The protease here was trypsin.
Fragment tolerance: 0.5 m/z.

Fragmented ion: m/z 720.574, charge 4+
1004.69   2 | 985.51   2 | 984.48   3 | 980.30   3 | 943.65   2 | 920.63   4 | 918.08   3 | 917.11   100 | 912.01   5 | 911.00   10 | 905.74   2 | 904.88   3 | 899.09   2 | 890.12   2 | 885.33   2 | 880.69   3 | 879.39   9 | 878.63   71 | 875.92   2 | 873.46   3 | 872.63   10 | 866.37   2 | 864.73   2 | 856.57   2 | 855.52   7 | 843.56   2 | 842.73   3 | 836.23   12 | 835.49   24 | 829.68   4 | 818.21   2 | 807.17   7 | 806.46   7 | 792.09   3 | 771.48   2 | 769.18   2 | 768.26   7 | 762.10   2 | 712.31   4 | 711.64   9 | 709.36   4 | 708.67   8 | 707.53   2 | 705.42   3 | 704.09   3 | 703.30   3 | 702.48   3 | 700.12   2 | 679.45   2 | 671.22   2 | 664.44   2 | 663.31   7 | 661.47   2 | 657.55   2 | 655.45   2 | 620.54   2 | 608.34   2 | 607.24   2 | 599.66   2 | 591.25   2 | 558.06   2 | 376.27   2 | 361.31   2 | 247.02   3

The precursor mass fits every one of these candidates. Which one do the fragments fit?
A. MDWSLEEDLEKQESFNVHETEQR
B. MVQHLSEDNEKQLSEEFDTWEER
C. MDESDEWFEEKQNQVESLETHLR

Result: C, MDESDEWFEEKQNQVESLETHLR.

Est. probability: 0.99
Ion assignments: b2 (247.02), y5 (655.45), y7 (855.52), y7 M+1 (856.57), y21-18^3 (872.63), y21^3 (878.63), y22^3 (917.11), y15^2 (920.63), y8 (984.48), y8 M+1 (985.51)